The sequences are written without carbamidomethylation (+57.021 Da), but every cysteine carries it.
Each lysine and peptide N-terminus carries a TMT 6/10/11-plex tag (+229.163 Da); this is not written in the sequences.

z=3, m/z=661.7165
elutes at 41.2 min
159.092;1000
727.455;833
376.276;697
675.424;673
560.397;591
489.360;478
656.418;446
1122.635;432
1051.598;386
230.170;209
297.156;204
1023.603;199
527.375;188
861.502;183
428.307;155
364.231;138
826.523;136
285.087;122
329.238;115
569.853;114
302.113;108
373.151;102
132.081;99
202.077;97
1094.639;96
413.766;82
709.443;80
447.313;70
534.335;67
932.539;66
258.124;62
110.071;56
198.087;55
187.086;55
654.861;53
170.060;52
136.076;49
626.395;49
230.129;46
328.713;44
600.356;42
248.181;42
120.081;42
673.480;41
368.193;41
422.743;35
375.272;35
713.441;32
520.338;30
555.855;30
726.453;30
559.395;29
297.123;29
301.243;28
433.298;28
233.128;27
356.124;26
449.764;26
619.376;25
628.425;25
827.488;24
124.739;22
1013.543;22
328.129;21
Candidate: VVVEAVN(-17.03)GAAWDALK - favoured
Observed mass: 1982.128 Da
Ion assignments:
159.092;1000 <immonium W>
727.455;833 <b5>
376.276;697 <y1>
675.424;673 <y4>
560.397;591 <y3>
489.360;478 <y2>
656.418;446 <b4>
1122.635;432 <b10>
1051.598;386 <b9>
230.170;209 <cleaved tag>
297.156;204 <n/a>
1023.603;199 <a9>
527.375;188 <b3>
861.502;183 <y5>
428.307;155 <b2>
364.231;138 <n/a>
826.523;136 <b6>
285.087;122 <n/a>
329.238;115 <b1>
569.853;114 <n/a>
302.113;108 <int WD>
373.151;102 <int AWD>
132.081;99 <n/a>
202.077;97 <n/a>
1094.639;96 <a10>
413.766;82 <n/a>
709.443;80 <b5-H2O>
447.313;70 <n/a>
534.335;67 <n/a>
932.539;66 <y6>
258.124;62 <int AW>
110.071;56 <n/a>
198.087;55 <n/a>
187.086;55 <n/a>
654.861;53 <n/a>
170.060;52 <n/a>
136.076;49 <n/a>
626.395;49 <n/a>
230.129;46 <int AW-CO>
328.713;44 <n/a>
600.356;42 <n/a>
248.181;42 <n/a>
120.081;42 <n/a>
673.480;41 <n/a>
368.193;41 <n/a>
422.743;35 <y5-NH3++>
375.272;35 <n/a>
713.441;32 <n/a>
520.338;30 <n/a>
555.855;30 <n/a>
726.453;30 <n/a>
559.395;29 <n/a>
297.123;29 <n/a>
301.243;28 <a1>
433.298;28 <n/a>
233.128;27 <n/a>
356.124;26 <n/a>
449.764;26 <n/a>
619.376;25 <n/a>
628.425;25 <a4>
827.488;24 <n/a>
124.739;22 <n/a>
1013.543;22 <n/a>
328.129;21 <n/a>

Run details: Sample source (organism): Chryseobacterium sp. P567. Sample details: strain: WX1; material: cells; time: 24 h; medium: doxycycline degradation medium. Digestion: trypsin. These are HCD spectra acquired on Orbitrap Exploris 480.